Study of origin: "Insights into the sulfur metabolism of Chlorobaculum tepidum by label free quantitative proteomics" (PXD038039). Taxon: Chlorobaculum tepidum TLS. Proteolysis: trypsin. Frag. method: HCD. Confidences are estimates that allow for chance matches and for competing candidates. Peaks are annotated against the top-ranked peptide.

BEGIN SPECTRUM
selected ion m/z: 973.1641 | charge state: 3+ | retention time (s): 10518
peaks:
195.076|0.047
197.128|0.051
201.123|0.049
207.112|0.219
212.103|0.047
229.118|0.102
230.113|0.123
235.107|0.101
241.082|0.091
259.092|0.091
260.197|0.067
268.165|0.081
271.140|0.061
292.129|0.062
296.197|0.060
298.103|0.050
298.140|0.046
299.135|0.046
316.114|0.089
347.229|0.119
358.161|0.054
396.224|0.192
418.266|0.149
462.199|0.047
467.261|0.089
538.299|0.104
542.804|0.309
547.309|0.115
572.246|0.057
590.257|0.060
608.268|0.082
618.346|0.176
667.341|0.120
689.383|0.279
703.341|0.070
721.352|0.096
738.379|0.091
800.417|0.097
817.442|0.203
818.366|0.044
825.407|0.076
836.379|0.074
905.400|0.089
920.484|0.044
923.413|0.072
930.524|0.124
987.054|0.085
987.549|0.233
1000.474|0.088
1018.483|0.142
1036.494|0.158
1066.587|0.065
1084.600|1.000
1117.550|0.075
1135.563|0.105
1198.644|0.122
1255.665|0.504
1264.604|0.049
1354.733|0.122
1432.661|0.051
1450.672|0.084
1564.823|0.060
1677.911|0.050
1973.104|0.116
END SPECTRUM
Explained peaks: 260.197 y2, 347.229 y3, 418.266 y4, 547.309 y5, 618.346 y6, 689.383 y7, 817.442 y8, 930.524 y9, 987.549 y10, 1084.600 y11, 542.804 y11 2+, 1198.644 y12, 1255.665 y13, 1354.733 y14, 235.107 b2, 292.129 b3, 608.268 b6, 721.352 b7, 836.379 b8, 923.413 b9, 1036.494 b10, 1135.563 b11, 1264.604 b12, 1450.672 b14, 201.123 y4-NH3 2+, 800.417 y8-NH3, 1066.587 y11-H2O, 462.199 b5-H2O, 590.257 b6-H2O, 703.341 b7-H2O, 818.366 b8-H2O, 905.400 b9-H2O, 1018.483 b10-H2O, 1117.550 b11-H2O, 1432.661 b14-H2O, 207.112 a2, 212.103 NP internal, 229.118 ID internal, 230.113 TQ internal, 241.082 EE-H2O internal, 259.092 EE internal, 268.165 PGL internal, 271.140 VGN internal, 298.103 EEG-H2O internal, 316.114 EEG internal, 358.161 VEE internal, 396.224 PGLQ internal, 467.261 PGLQA internal, 538.299 PGLQAA internal
Assignment: SFGSTQIDSIVEEGLVGNPGLQAAEASLK (0.99)
Modified residues: none; Cleavages seen: 23 of 28; From protein: ABC-type export system, outer membrane channel protein (CT0554, Q8KEX8); Position in protein: 82-110; Stretches of unproven order: S1-F2, S4-Q6, E13-G14, L28-K29